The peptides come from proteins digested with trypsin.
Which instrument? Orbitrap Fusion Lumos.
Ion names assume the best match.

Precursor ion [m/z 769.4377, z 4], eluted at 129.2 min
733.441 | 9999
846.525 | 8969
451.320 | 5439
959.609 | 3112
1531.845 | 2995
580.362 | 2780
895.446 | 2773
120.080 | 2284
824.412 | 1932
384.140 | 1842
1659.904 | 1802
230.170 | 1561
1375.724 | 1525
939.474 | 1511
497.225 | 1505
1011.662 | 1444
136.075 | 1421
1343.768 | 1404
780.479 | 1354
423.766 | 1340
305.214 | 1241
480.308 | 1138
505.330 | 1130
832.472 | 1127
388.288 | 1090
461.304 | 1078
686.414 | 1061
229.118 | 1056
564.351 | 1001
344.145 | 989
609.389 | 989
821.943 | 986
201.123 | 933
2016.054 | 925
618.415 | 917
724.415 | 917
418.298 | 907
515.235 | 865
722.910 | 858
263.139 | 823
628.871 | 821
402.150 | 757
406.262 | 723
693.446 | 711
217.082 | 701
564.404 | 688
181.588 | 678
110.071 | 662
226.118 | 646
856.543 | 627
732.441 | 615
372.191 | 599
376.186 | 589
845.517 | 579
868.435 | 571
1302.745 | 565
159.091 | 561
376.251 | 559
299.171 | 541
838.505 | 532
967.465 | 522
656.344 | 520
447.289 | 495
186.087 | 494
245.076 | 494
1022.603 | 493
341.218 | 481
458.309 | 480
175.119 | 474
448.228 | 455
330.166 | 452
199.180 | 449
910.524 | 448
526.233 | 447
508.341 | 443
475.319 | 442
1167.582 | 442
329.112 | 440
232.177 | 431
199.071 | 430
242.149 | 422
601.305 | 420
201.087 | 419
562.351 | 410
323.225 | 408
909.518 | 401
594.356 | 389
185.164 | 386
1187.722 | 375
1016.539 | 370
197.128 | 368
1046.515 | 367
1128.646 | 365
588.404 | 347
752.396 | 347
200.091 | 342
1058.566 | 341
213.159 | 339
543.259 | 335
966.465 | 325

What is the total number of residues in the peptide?
It contains 19 residues.

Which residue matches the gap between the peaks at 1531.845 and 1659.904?
That is a gap of 128.059, so it matches glutamine (Q) (residue mass 128.059).

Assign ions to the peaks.
y1 +K[+304.2071] at 451.320, y2 +E at 580.362, y4++ +DK[+304.2071] at 564.351, y5++ +E at 628.871, y6 +S at 1343.768, y7++ +T at 722.910, y8 +S at 1531.845, y9 +Q at 1659.904, y13++ at 1058.566, b1 +[+304.2071]-T at 406.262, b2 +V at 505.330, b3 +L at 618.415, b4 +D at 733.441, b5 +L at 846.525, b6 +I at 959.609, b8 +VE at 1187.722, b9 +D at 1302.745, y2-H2O at 562.351, y9-NH3++ at 821.943, internal-VL-CO at 185.164, internal-SE-H2O at 199.071, internal-LD-CO at 201.123, internal-VL at 213.159, internal-SE at 217.082, internal-LD at 229.118, internal-LQ at 242.149, internal-ED at 245.076, internal-VED at 344.145, whole tag at 305.214

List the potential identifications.
[+304.2071]-TVLDLIVEDLQSTSEDK[+304.2071]EK[+304.2071]
Posterior probability: 0.98

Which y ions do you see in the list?
y1, y2, y4, y5, y6, y7, y8, y9 and y13.

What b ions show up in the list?
b1, b2, b3, b4, b5, b6, b8 and b9.

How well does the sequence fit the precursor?
Since the calculated m/z is 769.4377, the error works out to 0.0 ppm.

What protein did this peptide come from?
Protein virilizer homolog (Virma, A2AIV2), residues 1197 to 1215.